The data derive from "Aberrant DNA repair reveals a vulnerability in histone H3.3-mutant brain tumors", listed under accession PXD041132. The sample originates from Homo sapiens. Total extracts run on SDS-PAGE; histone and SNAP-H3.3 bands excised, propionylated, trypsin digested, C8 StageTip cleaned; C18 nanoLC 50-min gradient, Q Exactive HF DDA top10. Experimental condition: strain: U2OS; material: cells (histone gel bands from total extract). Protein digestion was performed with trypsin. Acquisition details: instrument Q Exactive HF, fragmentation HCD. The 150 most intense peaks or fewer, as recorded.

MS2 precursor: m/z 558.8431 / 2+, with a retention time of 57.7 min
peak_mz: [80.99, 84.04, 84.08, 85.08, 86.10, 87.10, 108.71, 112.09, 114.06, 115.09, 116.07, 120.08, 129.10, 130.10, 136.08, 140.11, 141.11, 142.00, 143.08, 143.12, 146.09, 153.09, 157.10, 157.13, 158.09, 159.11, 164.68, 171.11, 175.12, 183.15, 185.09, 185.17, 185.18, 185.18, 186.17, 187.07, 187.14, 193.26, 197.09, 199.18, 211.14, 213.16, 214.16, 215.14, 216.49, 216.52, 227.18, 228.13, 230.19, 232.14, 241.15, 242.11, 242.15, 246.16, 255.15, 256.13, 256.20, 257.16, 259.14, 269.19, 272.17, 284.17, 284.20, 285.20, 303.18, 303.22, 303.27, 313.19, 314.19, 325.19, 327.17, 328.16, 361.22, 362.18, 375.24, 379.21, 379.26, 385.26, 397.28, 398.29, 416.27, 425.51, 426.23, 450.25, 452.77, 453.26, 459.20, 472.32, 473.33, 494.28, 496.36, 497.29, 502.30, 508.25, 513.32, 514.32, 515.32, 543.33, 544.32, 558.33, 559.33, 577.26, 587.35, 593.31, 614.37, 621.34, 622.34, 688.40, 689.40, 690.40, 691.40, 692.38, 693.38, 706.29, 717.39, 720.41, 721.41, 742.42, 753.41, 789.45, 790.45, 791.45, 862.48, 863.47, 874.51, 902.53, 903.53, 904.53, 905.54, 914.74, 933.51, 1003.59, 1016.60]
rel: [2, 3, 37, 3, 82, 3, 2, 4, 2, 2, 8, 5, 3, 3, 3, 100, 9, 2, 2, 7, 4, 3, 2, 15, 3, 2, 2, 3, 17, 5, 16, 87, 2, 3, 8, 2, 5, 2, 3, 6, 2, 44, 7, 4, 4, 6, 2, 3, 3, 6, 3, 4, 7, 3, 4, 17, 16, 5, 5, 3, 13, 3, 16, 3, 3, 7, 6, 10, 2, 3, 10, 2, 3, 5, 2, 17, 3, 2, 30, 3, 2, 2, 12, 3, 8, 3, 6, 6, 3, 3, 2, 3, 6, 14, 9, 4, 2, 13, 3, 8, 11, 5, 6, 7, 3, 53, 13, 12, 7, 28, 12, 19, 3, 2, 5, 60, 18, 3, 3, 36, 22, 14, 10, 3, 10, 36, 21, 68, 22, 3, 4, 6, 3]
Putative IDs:
1. LVK[Propionyl]VLEFGR (confidence 90%)
Share of listed intensity explained: 45%
Protein: Nucleolar protein 14 (NOP14, P78316)
Protein positions: 770-778
Species: Homo sapiens
Measured neutral mass: 1115.672 Da
Assignments: 84.04 immonium E-18, 86.10 immonium L/I, 87.10 immonium L/I 13C, 112.09 immonium R-17, 120.08 immonium F, 158.09 y1-17, 175.12 y1, 185.17 a2, 186.17 a2 13C, 213.16 b2, 214.16 b2 13C, 232.14 y2, 256.20 int VK[Propionyl]-28, 284.20 int VK[Propionyl], 285.20 int VK[Propionyl] 13C, 362.18 y3-17, 379.21 y3, 397.28 b3, 398.29 b3 13C, 452.77 y7^2, 496.36 b4, 502.30 y8^2, 508.25 y4, 621.34 y5, 622.34 y5 13C, 720.41 y6, 721.41 y6 13C, 904.53 y7, 905.54 y7 13C, 1003.59 y8